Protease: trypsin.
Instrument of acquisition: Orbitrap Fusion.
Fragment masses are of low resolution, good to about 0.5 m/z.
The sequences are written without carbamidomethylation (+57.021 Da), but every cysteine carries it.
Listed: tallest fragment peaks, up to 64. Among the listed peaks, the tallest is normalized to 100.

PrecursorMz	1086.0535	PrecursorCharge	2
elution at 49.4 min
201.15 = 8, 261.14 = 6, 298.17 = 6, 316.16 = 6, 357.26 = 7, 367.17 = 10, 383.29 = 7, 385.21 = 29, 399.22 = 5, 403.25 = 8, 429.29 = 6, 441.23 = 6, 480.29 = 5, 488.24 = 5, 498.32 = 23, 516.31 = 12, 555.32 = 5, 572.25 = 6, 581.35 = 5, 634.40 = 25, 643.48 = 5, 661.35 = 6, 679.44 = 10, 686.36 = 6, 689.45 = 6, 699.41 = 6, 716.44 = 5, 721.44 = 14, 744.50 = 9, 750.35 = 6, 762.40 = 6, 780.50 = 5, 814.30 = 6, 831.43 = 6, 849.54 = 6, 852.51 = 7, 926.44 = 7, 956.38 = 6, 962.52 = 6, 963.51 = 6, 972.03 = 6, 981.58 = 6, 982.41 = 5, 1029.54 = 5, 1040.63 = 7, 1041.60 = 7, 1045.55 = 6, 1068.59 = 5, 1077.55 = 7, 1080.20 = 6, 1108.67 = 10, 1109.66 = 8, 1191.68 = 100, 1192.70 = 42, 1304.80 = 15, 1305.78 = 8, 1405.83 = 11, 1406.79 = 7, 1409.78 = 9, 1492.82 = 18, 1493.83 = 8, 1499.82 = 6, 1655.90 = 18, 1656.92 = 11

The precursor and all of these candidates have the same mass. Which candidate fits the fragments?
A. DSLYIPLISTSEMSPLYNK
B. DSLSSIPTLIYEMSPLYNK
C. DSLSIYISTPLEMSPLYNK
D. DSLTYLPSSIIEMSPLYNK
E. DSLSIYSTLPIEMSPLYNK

Option E, DSLSIYSTLPIEMSPLYNK.

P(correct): 0.99
What each peak is: y2 261.14, y5 634.40, y6 721.44, y7 852.51, y8 981.58, y10 1191.68, y11 1304.80, y12 1405.83, y13 1492.82, y14 1655.90, b3 316.16, b4 403.25, b5 516.31, b6 679.44, b3-H2O 298.17, b4-H2O 385.21, b5-H2O 498.32, b6-H2O 661.35, b8-H2O 849.54, b9-H2O 962.52, a5 488.24, y10 13C 1192.70, y11 13C 1305.78, y12 13C 1406.79, y13 13C 1493.83, y14 13C 1656.92